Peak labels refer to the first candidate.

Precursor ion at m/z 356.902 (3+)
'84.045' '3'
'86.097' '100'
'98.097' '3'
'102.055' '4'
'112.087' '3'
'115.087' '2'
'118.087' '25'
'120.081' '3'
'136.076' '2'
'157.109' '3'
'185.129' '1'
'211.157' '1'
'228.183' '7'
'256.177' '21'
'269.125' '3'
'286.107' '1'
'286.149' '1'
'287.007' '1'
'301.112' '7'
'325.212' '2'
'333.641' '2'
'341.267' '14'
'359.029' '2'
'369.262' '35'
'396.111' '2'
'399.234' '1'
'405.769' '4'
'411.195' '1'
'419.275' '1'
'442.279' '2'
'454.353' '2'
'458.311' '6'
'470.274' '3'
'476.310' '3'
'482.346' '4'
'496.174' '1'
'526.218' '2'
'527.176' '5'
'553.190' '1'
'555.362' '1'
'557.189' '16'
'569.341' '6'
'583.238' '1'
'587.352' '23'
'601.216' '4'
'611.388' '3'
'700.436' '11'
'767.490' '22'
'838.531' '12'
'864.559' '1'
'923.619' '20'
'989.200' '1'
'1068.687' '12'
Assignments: {"y1": 118.087, "y4": 458.311, "y5": 587.352, "y6": 700.436, "b2": 256.177, "b3": 369.262, "b4": 482.346, "b5": 611.388, "b6": 767.490, "b7": 838.531, "b8++": 476.310, "y5-H2O": 569.341, "b2-NH3++": 120.081, "a2": 228.183, "a3": 341.267, "a4": 454.353, "prec": 1068.687, "internal AL": 185.129, "internal ER": 286.149, "internal LER": 399.234, "internal LERA": 470.274, "E-H2O immonium": 84.045, "L/I immonium": 86.097, "E immonium": 102.055, "R-NH3 immonium": 112.087}
Best candidate: RVILERALV - 0.99
Modifications: none; Chemical formula: C48H89N15O12; Backbone bonds with an ion: 7 of 8; From protein: Protein yippee-like 5 (YPEL5, P62699); Residues: 98-106; Order taken from the database: R1-V2

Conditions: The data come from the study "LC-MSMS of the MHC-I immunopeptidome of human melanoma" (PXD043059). The sample was taken from Homo sapiens. Conditions of this sample: extract: MHC class I immunoprecipitated peptides. Peptides analyzed as is, no protease digest. Which instrument? orbitrap.